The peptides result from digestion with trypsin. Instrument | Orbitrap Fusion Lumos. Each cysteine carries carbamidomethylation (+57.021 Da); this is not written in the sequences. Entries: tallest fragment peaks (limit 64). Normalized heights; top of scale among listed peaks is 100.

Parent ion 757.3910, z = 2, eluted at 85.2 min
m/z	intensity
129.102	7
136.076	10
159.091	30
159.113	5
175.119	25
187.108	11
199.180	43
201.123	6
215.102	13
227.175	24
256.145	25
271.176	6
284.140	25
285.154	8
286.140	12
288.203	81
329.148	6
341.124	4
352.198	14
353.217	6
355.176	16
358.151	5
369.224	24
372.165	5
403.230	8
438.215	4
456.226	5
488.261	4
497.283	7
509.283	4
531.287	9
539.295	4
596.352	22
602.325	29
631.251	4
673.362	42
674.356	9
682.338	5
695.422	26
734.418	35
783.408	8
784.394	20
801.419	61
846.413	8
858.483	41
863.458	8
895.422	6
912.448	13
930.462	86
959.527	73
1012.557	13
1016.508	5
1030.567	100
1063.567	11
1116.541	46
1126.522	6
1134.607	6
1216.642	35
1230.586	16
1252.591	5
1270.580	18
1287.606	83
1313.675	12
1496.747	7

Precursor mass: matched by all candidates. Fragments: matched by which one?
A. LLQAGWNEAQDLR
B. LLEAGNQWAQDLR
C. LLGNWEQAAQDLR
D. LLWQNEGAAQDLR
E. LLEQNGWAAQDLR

Answer: C (LLGNWEQAAQDLR).

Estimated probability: 99%
Assigned peaks: 175.119 = y1 | 288.203 = y2 | 403.230 = y3 | 531.287 = y4 | 602.325 = y5 | 673.362 = y6 | 801.419 = y7 | 930.462 = y8 | 1116.541 = y9 | 1230.586 = y10 | 1287.606 = y11 | 227.175 = b2 | 912.448 = b8 | 271.176 = y2-NH3 | 783.408 = y7-H2O | 784.394 = y7-NH3 | 1270.580 = y11-NH3 | 895.422 = b8-NH3 | 199.180 = a2 | 285.154 = int LGN | 329.148 = int EQA | 358.151 = int GNW | 159.091 = Imm-W
Likely co-fragmented peptide: LSPWATYVVQPPR (2+), giving 201.123 = b2 | 369.224 = y3 | 497.283 = y4 | 596.352 = y5 | 695.422 = y6 | 858.483 = y7 | 959.527 = y8 | 1030.567 = y9 | 1216.642 = y10